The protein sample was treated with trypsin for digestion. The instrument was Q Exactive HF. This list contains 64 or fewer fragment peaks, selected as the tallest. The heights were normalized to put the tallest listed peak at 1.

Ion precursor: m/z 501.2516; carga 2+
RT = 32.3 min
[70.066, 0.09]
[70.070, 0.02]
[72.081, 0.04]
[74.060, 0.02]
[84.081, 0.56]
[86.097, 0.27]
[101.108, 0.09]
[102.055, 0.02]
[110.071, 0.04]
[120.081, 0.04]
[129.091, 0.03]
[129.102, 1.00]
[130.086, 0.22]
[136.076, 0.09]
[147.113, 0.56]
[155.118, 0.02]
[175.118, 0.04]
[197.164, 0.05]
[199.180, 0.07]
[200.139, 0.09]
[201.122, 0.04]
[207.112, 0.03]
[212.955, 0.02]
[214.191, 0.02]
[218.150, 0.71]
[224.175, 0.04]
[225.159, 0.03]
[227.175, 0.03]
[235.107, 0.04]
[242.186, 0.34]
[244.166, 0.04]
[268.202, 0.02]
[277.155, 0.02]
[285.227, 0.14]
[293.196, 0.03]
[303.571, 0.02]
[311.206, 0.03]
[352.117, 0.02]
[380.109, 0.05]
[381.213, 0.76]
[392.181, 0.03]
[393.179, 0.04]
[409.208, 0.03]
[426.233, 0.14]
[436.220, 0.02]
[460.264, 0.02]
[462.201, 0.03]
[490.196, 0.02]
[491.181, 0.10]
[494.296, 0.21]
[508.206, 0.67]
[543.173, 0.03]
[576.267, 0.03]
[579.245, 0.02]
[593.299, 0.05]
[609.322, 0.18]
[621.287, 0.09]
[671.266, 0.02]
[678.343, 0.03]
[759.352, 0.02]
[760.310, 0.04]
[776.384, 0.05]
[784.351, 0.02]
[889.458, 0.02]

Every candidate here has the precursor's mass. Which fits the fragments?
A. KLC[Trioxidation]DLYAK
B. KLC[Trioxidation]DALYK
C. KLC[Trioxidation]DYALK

Option: A; peptide: KLC[Trioxidation]DLYAK.

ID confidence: 90%
Matched peaks:
- 84.081: immonium K-NH3
- 86.097: immonium L/I
- 101.108: a1
- 129.102: y1-H2O
- 130.086: y1-NH3
- 136.076: immonium Y
- 147.113: y1
- 200.139: y2-H2O
- 201.122: y2-NH3
- 207.112: YA-CO internal
- 214.191: a2
- 218.150: y2
- 224.175: b2-H2O
- 225.159: b2-NH3
- 235.107: YA internal
- 242.186: b2
- 277.155: LY internal
- 380.109: LC[Trioxidation]D internal
- 381.213: y3
- 392.181: DLY internal
- 393.179: b3
- 490.196: b4-H2O
- 491.181: b4-NH3
- 494.296: y4
- 508.206: b4
- 543.173: C[Trioxidation]DLY internal
- 593.299: a5
- 609.322: y5
- 621.287: b5
- 760.310: y6
- 784.351: b6